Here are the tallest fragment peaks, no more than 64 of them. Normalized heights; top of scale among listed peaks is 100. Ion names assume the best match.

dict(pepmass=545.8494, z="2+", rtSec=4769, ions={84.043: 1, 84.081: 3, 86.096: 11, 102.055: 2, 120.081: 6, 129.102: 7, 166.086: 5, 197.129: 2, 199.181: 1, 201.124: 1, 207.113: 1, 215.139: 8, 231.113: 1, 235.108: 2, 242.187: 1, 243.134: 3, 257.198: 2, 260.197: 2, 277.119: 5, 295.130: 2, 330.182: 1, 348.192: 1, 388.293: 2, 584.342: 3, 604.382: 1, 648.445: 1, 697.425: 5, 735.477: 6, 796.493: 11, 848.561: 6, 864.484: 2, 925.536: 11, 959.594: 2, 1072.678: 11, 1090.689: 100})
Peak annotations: y(2) 260.197, y(3) 388.293, y(5) 648.445, y(6) 735.477, y(7) 848.561, b(2) 243.134, b(8) 959.594, y(2)-18 242.187, a(1) 102.055, a(2) 215.139, prec 1090.689, LSF-18 internal 330.182, LSF internal 348.192, imm(E-18) 84.043, imm(K-17) 84.081, imm(L/I) 86.096, imm(F) 120.081
Leading candidate: ELLSFIKKL 99%
Error: +4.1 ppm; Share of listed intensity explained: 69%; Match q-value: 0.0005; From protein: Integrator complex subunit 8 (INTS8, Q75QN2); Residues: 756-764; Order not fixed by the main ion series: E1-L2, F5-I6

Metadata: Source species: Homo sapiens. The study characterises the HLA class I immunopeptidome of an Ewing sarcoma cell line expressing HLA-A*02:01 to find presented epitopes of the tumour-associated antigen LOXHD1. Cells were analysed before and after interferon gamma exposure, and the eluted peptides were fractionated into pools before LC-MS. Sample details: run type: fraction series; strain: SK-N-MC expressing HLA-A*02:01; material: cells; health: Ewing sarcoma; treatment: untreated; extract: HLA class I peptides (bb7.2 immunoprecipitation); fraction: 9. Sample preparation did not include digestion with a protease. Mass spectrometer: Orbitrap Fusion.